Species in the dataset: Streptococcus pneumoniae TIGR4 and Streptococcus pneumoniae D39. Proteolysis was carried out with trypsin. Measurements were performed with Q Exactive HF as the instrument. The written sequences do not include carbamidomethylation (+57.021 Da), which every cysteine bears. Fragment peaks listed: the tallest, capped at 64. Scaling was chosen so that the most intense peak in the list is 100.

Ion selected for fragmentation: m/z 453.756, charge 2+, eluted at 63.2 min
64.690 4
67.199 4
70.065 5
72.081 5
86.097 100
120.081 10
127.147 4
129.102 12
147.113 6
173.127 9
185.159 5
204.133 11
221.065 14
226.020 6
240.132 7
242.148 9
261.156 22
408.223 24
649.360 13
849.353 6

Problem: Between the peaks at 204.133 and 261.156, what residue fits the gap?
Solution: The separation is 57.023, consistent with glycine (G) at residue mass 57.021.

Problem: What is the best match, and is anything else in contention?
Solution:
1. GSLGAIFGGK, probability 99%

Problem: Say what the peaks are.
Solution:
L/I immonium	86.097
F immonium	120.081
y1-18	129.102
y1	147.113
y2	204.133
b3-18	240.132
internal LGA	242.148
y3	261.156
y4	408.223
y7	649.360

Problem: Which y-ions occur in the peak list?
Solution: y1, y2, y3, y4 and y7.

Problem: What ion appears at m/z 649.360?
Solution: Ion: y7. m/z: 649.360. Corresponds to the last 7 residues (GAIFGGK), charge 1+.

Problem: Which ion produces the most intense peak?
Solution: Ion L/I immonium is the peak at m/z 86.097: the immonium ion of leucine or isoleucine.

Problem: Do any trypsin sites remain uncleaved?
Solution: None.